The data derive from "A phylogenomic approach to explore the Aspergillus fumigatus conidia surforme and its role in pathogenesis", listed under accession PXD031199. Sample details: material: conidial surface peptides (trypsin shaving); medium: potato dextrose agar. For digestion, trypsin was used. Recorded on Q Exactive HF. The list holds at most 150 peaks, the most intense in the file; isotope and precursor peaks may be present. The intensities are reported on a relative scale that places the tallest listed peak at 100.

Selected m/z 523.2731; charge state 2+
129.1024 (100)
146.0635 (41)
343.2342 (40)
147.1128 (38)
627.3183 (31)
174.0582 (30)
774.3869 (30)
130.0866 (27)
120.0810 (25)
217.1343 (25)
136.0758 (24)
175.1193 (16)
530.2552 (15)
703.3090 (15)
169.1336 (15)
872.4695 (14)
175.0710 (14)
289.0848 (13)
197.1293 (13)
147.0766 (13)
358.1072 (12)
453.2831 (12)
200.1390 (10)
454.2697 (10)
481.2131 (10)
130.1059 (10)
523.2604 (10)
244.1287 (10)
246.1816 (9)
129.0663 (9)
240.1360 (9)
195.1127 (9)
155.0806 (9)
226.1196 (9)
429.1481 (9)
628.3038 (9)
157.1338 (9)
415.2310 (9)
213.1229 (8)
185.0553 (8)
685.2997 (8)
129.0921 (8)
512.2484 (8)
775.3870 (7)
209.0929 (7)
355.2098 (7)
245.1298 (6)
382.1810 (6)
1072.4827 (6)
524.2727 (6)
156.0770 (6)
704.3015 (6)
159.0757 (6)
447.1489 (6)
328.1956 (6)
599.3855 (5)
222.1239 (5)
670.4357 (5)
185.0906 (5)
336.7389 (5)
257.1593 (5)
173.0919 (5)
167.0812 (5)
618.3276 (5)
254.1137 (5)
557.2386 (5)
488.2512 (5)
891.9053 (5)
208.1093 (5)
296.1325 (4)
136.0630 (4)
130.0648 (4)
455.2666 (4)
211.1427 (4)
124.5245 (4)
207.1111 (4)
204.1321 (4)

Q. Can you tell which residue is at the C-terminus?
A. Lysine (K)

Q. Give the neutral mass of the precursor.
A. It comes to 1044.532 Da, via (m/z − 1.00728) × 2.

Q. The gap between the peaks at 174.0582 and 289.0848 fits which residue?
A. Observed difference: 115.0266. Matching residue: aspartate (D). Residue mass: 115.0269.

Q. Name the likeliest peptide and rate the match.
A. (ac)-MDSAKQPVK (0.99)

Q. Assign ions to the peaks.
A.
y(1): 147.1128
y(2): 246.1816
y(3): 343.2342
y(5): 599.3855
b(1): 174.0582
b(2): 289.0848
b(4): 447.1489
b(6): 703.3090
y(1)-H2O: 129.1024
y(1)-NH3: 130.0866
y(4)-H2O: 453.2831
y(4)-NH3: 454.2697
b(3)-H2O: 358.1072
b(4)-H2O: 429.1481
b(5)-H2O: 557.2386
b(6)-H2O: 685.2997
a(1): 146.0635
int. AKQ: 328.1956
int. SAKQ: 415.2310
y(1)-H2O iso1: 130.1059

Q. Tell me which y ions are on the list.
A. y1, y2, y3 and y5.

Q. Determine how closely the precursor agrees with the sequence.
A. The theoretical value, m/z 523.2710, yields a relative error of +4.1 ppm.